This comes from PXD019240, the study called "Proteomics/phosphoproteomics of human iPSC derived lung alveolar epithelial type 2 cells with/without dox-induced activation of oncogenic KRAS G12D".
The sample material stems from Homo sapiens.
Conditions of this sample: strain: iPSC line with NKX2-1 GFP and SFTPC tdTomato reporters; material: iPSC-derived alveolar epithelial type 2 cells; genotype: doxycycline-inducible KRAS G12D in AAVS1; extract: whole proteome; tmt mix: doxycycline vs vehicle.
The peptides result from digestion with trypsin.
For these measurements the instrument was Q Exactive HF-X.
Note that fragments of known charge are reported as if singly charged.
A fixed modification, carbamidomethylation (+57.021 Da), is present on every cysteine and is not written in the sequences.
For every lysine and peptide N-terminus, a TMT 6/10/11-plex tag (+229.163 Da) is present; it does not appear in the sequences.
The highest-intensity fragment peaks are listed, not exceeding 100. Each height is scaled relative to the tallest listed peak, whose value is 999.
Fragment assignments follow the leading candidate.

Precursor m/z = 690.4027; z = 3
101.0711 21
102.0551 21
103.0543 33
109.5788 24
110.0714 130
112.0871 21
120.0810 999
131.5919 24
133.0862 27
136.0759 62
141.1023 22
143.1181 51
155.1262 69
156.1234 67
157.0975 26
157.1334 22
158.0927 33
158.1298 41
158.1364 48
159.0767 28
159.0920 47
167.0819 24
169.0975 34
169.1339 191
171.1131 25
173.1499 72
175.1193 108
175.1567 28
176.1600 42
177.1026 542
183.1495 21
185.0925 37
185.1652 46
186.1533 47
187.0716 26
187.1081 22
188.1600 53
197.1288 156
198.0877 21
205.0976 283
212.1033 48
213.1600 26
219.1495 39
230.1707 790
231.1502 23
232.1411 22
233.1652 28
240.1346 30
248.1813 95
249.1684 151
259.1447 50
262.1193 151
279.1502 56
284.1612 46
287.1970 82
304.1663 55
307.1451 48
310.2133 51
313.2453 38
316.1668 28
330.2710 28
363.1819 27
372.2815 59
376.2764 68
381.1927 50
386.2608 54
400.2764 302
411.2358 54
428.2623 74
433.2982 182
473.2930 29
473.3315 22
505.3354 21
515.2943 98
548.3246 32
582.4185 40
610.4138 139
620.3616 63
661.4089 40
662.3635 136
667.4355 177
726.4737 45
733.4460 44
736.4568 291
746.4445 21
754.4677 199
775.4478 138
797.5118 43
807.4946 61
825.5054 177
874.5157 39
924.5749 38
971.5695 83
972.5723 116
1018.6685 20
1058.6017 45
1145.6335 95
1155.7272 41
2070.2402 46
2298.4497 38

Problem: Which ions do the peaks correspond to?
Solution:
mz,ion
175.1193,y1+ +R
232.1411,y2+ +G
428.2623,y4+ +PV
515.2943,y5+ +S
662.3635,y6+ +F
775.4478,y7+ +L
874.5157,y8+ +V
971.5695,y9+ +P
1058.6017,y10+ +S
1145.6335,y11+ +S
400.2764,b2+ +GL
610.4138,b4+ +PL
667.4355,b5+ +G
754.4677,b6+ +S
825.5054,b7+ +A
924.5749,b8+ +V
158.0927,y1-NH3+
411.2358,y4-NH3+
736.4568,b6-H2O+
807.4946,b7-H2O+
372.2815,a2+
582.4185,a4+
726.4737,a6+
797.5118,a7+
284.1612,internal SPV
310.2133,internal PVL
112.0871,imm R-NH3
120.0810,imm F
230.1707,whole tag

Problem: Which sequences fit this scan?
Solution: GLPLGSAVSSPVLFSPVGR (99%)

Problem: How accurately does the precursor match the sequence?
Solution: The expected m/z is 690.4034, making the error -1.0 ppm.

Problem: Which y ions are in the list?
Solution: y1, y2, y4, y5, y6, y7, y8, y9, y10 and y11.